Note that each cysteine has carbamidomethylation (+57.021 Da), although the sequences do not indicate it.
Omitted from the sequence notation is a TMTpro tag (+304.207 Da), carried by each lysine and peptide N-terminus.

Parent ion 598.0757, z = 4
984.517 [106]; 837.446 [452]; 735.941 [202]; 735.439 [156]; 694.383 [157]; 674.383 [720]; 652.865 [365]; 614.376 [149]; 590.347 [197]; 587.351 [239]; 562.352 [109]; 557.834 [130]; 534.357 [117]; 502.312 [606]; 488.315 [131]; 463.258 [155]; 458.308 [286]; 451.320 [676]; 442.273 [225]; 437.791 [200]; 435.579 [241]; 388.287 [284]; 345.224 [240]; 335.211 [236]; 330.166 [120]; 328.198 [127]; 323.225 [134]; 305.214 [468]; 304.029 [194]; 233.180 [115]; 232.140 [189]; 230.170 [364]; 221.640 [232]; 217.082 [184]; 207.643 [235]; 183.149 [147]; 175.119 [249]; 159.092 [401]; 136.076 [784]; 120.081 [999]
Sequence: HKEWDTFYSEILGR
Certainty: 99%
Could also be: none found
Mods: only the fixed ones
Error: +0.6 ppm
Explained intensity: 71%
Observed mass: 2388.274 Da
Order not fixed by the main ion series: W4-D5
Fragment annotation:
175.119,y1
232.140,y2
345.224,y3
458.308,y4
587.351,y5
674.383,y6
837.446,y7
984.517,y8
442.273,b1
221.640,b1++
437.791,b2++
502.312,b3++
335.211,b3+++
652.865,b5++
435.579,b5+++
328.198,y3-NH3
694.383,b6-H2O++
217.082,internal DT
330.166,internal SEI
534.357,internal KE-CO
562.352,internal KE
120.081,immonium F
136.076,immonium Y
159.092,immonium W
305.214,whole tag

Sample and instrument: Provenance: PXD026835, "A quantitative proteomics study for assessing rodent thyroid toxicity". The biological source of the sample is Rattus norvegicus. Sample details: strain: Wistar (RjHan:WI), male; material: liver; fraction: 2. The digestion used trypsin. The instrument in this experiment was Q Exactive HF; ions were fragmented by HCD.